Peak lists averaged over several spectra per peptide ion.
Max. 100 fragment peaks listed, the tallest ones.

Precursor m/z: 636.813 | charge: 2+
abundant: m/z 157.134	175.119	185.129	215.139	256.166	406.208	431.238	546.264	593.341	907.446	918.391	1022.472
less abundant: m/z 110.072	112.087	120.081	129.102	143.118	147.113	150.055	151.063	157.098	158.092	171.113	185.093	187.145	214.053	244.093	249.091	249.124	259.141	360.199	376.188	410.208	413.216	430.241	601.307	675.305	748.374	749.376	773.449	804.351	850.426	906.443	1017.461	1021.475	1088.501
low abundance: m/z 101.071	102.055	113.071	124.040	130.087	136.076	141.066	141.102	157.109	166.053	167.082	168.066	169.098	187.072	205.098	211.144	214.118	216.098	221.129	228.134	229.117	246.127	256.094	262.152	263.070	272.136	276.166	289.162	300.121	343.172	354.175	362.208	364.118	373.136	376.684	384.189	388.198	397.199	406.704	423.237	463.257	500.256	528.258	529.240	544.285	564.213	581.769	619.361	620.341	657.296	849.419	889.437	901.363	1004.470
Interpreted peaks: immonium E at 102.06 | immonium R-NH3 at 112.09 | y1-H2O at 157.11 | a2 at 157.13 | y1-NH3 at 158.09 | y1 at 175.12 | b2 at 185.13 | b3 at 256.17 | y3-NH3 at 272.14 | y3 at 289.16 | y4-NH3 at 343.17 | y4 at 360.20 | int(NEE) at 373.14 | y5 at 431.24 | y6-NH3 at 529.24 | y6 at 546.26 | y7-H2O at 657.30 | y7 at 675.31 | y8 at 804.35 | y9-NH3 at 901.36 | y9 at 918.39 | y10 at 1017.46 | y11 at 1088.50
ID: ALAVNEEN(deam)AAGGR
Estimated confidence: near certain, 99%
Other possibilities: none close
Elemental formula: C51H85N17O21
Residues the ladder does not order: A1-L2

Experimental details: Sample organism: Escherichia coli. For these spectra the fragmentation method was HCD.